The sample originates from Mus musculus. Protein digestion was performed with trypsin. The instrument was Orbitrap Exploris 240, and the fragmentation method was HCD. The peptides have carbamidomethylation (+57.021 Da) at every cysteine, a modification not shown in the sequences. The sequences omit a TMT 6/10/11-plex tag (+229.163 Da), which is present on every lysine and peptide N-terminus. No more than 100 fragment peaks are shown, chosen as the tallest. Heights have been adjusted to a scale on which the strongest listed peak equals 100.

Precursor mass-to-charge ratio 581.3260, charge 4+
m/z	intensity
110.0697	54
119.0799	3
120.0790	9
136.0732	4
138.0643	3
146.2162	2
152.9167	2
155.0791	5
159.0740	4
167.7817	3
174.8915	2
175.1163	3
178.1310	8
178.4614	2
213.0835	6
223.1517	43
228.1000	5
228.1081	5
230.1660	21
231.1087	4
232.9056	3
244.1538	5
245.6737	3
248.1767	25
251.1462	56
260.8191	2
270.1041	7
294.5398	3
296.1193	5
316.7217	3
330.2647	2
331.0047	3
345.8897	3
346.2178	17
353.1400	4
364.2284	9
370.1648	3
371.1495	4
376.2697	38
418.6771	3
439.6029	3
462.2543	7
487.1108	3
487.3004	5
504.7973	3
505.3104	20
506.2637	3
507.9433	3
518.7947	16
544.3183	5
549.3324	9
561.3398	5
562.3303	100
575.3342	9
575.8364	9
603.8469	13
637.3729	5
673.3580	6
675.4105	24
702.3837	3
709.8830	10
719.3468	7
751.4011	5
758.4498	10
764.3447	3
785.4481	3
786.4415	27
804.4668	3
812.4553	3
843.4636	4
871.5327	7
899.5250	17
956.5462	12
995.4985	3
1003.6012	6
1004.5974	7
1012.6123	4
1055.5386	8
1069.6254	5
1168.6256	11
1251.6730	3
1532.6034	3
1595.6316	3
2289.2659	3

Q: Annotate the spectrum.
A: {"376.27": "y(1)", "505.31": "y(2)", "562.33": "y(3)", "675.41": "y(4)", "462.25": "b(7)++", "518.79": "b(8)++", "575.33": "b(9)++", "603.85": "b(10)++", "709.88": "b(12)++", "487.30": "y(2)-H2O", "244.15": "y(2)-H2O++", "544.32": "y(3)-H2O", "786.44": "y(5)-NH3", "751.40": "b(13)-H2O++", "155.08": "int GP", "213.08": "int PD", "270.10": "int GPD", "371.15": "int GPDT", "110.07": "immonium H", "230.17": "whole tag", "575.84": "b(9)++ isotope"}

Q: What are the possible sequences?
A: HLIGADSLIGPDTQIGEK - 99%

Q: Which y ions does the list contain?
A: y1, y2, y3 and y4.

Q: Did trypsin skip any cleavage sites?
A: No site was missed.